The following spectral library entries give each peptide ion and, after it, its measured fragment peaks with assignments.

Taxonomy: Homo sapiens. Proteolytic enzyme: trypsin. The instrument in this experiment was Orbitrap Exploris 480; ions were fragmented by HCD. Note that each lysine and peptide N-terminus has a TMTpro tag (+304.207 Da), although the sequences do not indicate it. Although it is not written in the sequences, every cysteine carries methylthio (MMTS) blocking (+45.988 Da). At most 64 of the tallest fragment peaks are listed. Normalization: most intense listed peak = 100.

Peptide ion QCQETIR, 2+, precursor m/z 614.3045
110.071(14) 112.087(15)[imm R-NH3] 115.087(7) 116.071(12)
122.009(7) 156.113(5) 158.092(21)[y1-NH3] 173.150(5)
175.119(100)[y1] 179.170(5) 187.144(11) 213.087(5)
215.139(6) 230.170(31) 232.177(5) 233.181(11)
258.109(5) 271.177(10)[y2-NH3] 272.137(6) 278.063(16)
288.203(15)[y2] 305.215(33)[cleaved tag] 323.225(5) 341.145(5)
372.224(5)[y3-NH3] 376.288(6) 388.289(10) 389.251(25)[y3]
405.280(9)[a1] 407.106(6)[int CQE] 433.273(28)[b1] 451.319(23)
490.144(6) 508.153(7)[int CQET] 508.341(7) 534.230(10)
551.255(20) 572.303(21) 582.269(21)[b2] 635.332(6)
646.351(8)[y5] 676.357(6) 706.380(5) 710.330(16)[b3]
734.377(7) 761.299(5) 795.349(10)[y6] 839.373(15)[b4]
896.390(6) 934.499(5) 940.416(8)[b5] 998.451(9)
1049.449(14) 1052.469(8) 1053.461(14) 1056.476(12)
1066.480(42) 1066.618(8) 1067.479(62) 1070.489(38)
1070.620(11) 1071.493(62) 1072.496(78) 1072.640(15)
Confidence: confident, 99%

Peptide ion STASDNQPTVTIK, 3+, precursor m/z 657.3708
110.071(23) 115.087(6) 116.071(6) 120.081(10)
136.076(10) 159.077(6)[int AS] 169.098(7) 169.134(6)
171.113(20)[int PT-CO] 173.129(9)[int TV-CO] 175.119(14) 181.097(29)[int PT-H2O]
187.144(8) 199.108(25)[int PT] 201.123(8)[int TV] 212.067(8)
213.087(7) 226.082(7) 230.078(12)[int DN] 230.170(44)
232.177(10) 233.180(18) 280.165(9) 305.215(41)[cleaved tag]
323.225(10) 337.204(19) 341.146(6) 376.289(8)
381.213(11) 388.288(7) 392.247(18)[b1] 402.247(6)
404.283(19) 418.298(8) 451.320(100)[y1] 475.284(16)[b2-H2O]
475.320(9) 490.294(14) 493.294(27)[b2] 504.751(10)
533.324(6) 536.337(10)[a3] 537.303(7) 538.352(12)
564.331(42)[b3] 564.404(41)[y2] 577.327(10) 633.353(7)[b4-H2O]
651.363(22)[b4] 662.370(10) 665.451(61)[y3] 764.519(18)[y4]
766.391(56)[b5] 775.454(8) 880.432(25)[b6] 909.523(7)
962.619(16)[y6] 991.472(7)[b7-NH3] 1008.493(27)[b7] 1151.670(9)
1152.662(17) 1155.674(10) 1156.684(10) 1157.681(20)
Confidence: confident, 99%